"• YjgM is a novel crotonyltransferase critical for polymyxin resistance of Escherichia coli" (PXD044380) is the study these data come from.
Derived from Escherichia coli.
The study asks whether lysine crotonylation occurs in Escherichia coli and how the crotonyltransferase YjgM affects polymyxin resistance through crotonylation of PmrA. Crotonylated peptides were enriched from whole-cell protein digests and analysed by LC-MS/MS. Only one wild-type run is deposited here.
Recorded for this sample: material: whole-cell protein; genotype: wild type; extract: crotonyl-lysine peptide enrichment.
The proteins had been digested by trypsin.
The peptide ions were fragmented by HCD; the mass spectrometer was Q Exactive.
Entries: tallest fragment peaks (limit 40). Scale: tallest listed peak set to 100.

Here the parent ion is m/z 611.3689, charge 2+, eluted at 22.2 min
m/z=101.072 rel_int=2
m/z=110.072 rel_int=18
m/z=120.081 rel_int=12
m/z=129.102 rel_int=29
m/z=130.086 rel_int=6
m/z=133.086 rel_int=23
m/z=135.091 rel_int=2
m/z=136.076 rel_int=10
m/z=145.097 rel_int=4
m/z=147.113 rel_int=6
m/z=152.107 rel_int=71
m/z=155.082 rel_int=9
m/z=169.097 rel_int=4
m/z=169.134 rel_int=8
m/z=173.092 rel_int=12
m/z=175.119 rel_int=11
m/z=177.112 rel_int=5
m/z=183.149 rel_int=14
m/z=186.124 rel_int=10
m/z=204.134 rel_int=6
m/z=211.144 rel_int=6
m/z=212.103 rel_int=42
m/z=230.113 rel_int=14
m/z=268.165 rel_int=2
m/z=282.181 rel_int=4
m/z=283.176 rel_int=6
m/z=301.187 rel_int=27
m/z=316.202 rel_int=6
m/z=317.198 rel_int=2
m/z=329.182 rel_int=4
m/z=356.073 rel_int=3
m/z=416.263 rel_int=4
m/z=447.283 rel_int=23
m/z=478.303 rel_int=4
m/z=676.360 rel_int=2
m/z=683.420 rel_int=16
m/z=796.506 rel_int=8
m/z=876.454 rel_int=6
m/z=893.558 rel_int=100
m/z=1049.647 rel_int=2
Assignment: ATGVPLAK(cr)VAAR 99%
Modifications: crotonylation on K8
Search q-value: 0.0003
Source protein: Carbamoyl phosphate synthase large chain (carB, P63737)
Protein's organism: Escherichia coli
Measured neutral mass: 1220.723 Da
Fragment assignments: 145.097 -> a2; 155.082 -> b2-H2O; 173.092 -> b2; 175.119 -> y1; 183.149 -> PL-CO internal; 211.144 -> PL internal; 212.103 -> b3-H2O; 230.113 -> b3; 268.165 -> AK(cr) internal; 282.181 -> PLA internal; 301.187 -> a4; 329.182 -> b4; 416.263 -> y4; 447.283 -> y8²⁺; 478.303 -> PLAK(cr) internal; 683.420 -> y6; 796.506 -> y7; 893.558 -> y8; 1049.647 -> y10